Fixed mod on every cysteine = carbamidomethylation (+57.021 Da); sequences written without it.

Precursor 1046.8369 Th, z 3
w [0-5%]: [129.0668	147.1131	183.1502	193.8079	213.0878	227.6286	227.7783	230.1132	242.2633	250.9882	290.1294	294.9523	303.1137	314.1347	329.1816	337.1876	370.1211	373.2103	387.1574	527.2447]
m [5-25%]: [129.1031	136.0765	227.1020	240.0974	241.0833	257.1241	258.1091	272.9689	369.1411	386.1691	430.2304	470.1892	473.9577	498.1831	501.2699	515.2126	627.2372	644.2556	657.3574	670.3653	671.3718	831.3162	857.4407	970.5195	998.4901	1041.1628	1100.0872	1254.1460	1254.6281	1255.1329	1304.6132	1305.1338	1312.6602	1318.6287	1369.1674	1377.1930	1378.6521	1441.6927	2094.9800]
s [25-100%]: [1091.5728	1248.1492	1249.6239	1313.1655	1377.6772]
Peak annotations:
y23 2+ 1248.1492
y20 2+ 1091.5728
y24 2+ 13C 1313.1655
b3 257.1241
y26 2+ 1441.6927
y4 430.2304
y24 2+ 1312.6602
y5 501.2699
y25 2+ 1377.1930
y10 970.5195
b5-NH3 498.1831
y9 857.4407
int(QE) 258.1091
b6 644.2556
y1-H2O 129.1031
b4 386.1691
y7 657.3574
b5 515.2126
b4-NH3 369.1411
prec-NH3 3+ 1041.1628
int(EP) 227.1020
b3-NH3 240.0974
b6-NH3 627.2372
y3 373.2103
b2 129.0668
int(DP) 213.0878
int(PTD) 314.1347
y7 2+ 329.1816
int(QE-CO) 230.1132
y1 147.1131
Proposed sequence: GAQEEEPTDPQLMRLDNMLLAEGVAGPEK
Match confidence: fairly confident
Runners-up: none in contention
Calculated mass: 3137.5009 Da | Precursor error: -3.8 ppm | Explained intensity: 63% | Bonds covered: 13 of 28 | Protein: Pre-B-cell leukemia transcription factor 1 (PBX1, P40424) | Location: 94-122 | Measured neutral mass: 3137.489 Da

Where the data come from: Derived from Homo sapiens. Digestion enzyme: trypsin. Fragmentation was carried out by HCD.